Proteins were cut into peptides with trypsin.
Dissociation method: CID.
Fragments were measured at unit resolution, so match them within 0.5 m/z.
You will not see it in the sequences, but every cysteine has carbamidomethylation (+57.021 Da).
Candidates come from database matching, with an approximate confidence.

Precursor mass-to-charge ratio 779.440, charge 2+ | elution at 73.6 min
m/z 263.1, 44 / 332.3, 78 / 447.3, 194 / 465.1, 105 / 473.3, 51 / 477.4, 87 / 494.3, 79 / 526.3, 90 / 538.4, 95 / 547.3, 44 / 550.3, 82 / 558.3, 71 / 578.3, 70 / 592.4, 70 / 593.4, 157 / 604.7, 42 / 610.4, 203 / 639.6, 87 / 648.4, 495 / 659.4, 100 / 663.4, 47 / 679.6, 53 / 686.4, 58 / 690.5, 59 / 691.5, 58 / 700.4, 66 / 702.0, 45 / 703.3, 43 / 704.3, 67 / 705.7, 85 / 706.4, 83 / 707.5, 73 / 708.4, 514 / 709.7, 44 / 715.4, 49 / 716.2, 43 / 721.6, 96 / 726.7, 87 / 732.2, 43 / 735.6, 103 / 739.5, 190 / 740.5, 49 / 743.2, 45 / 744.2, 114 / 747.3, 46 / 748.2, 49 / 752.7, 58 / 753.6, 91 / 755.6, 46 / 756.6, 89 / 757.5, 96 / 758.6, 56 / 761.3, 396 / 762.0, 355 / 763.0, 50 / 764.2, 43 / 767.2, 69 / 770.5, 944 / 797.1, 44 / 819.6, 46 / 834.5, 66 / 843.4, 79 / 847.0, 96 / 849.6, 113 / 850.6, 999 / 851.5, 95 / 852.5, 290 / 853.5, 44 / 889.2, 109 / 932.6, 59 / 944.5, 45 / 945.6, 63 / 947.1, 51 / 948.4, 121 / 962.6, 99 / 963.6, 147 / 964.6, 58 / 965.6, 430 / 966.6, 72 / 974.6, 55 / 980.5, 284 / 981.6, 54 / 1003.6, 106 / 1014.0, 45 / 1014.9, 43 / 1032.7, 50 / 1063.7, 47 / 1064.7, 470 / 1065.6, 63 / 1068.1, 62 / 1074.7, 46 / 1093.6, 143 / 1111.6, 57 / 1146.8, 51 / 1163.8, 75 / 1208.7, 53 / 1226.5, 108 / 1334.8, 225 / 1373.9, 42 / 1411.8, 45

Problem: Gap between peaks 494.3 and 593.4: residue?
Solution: The gap equals 99.1 and corresponds to valine (V), which has a residue mass of 99.1.

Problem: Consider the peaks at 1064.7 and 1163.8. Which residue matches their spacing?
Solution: The difference is 99.1, which corresponds to valine (V), residue mass 99.1.

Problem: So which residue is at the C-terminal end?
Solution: Arginine (R).

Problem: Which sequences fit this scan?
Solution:
- SK(+8.01)GNVVDPNILIDR(+10.01) (99%)

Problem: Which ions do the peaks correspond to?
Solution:
- y7, 850.6
- prec-H2O(2+), 770.5
- b7, 708.4
- y9, 1064.7
- y8, 965.6
- y12, 1334.8
- b6, 593.4
- y6-H2O, 735.6
- y7 isotope, 851.5
- y6, 753.6
- y4, 526.3
- y11(2+) or y5, 639.6
- b5-NH3, 477.4
- b5, 494.3
- y10, 1163.8
- y8 isotope, 966.6
- y9 isotope, 1065.6
- b7-H2O, 690.5
- b10, 1032.7
- b3-H2O, 263.1
- b13, 1373.9

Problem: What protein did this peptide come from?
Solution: Methionine--tRNA ligase (metG, P67578), residues 312 to 325.

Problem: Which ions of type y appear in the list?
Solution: y4, y6, y7, y8, y9, y10 and y12.

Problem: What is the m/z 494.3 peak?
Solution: For m/z 494.3, the assignment is b5: the first 5 residues (SKGNV), charge 1+.